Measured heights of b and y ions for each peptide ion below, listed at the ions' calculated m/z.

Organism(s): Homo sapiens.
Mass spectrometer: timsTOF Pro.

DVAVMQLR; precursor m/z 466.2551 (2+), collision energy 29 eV
215.103: 13% b2
286.140: 30% b3
288.203: 15% y2
416.262: 17% y3
547.302: 57% y4
646.370: 50% y5
717.408: 100% y6
816.476: 6% y7

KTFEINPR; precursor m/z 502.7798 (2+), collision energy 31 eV
272.172: 15% y2
377.218: 19% b3
386.215: 11% y3
499.299: 20% y4
506.261: 6% b4
619.345: 4% b5
628.341: 9% y5
733.388: 8% b6
775.410: 95% y6
876.457: 100% y7

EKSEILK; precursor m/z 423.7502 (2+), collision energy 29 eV
260.197: 76% y2
373.281: 72% y3
474.219: 44% b4
502.324: 40% y4
587.304: 75% b5
589.356: 100% y5
717.451: 50% y6

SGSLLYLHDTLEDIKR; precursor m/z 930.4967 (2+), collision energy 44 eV
621.324: 71% b6
874.499: 34% y7
989.526: 65% y8
1126.585: 100% y9
1402.733: 13% y11

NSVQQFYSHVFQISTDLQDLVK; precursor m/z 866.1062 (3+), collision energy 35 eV
301.151: 100% b3
429.209: 33% b4
474.292: 45% y4
557.268: 29% b5
595.783: 43% b10 2+
602.351: 68% y5
630.346: 58% y11 2+
669.317: 50% b11 2+
703.880: 9% y12 2+
715.435: 40% y6
733.347: 5% b12 2+
789.889: 42% b13 2+
830.462: 41% y7
865.460: 37% y15 2+
931.509: 31% y8
946.991: 61% y16 2+
1018.542: 39% y9
1020.525: 41% y17 2+
1084.555: 44% y18 2+
1131.626: 51% y10
1148.584: 48% y19 2+
1198.118: 36% y20 2+
1259.684: 33% y11
1465.686: 9% b12

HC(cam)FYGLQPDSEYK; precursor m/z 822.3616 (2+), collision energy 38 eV
298.097: 62% b2
310.176: 68% y2
439.219: 34% y3
445.165: 26% b3
526.251: 30% y4
608.229: 25% b4
641.278: 20% y5
665.250: 35% b5
738.330: 100% y6
778.334: 34% b6
866.389: 20% y7
906.393: 26% b7
979.473: 21% y8
1036.495: 37% y9
1118.472: 29% b9
1199.558: 15% y10
1334.547: 9% b11
1346.626: 28% y11
1506.657: 25% y12

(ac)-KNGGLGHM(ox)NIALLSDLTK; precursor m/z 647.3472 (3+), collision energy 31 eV
248.160: 46% y2
361.245: 33% y3
476.271: 60% y4
676.388: 19% y6
789.472: 26% y7
860.509: 100% y8
973.593: 10% y9

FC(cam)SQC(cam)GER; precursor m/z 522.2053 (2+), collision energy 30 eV
304.162: 40% y2
308.106: 45% b2
361.183: 98% y3
395.138: 95% b3
521.214: 48% y4
649.272: 65% y5
736.304: 100% y6
896.335: 75% y7

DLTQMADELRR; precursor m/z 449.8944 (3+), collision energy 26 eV
445.729: 45% y7 2+
509.759: 51% y8 2+
560.282: 100% y9 2+
573.347: 36% y4
688.374: 41% y5
759.411: 41% y6
890.451: 39% y7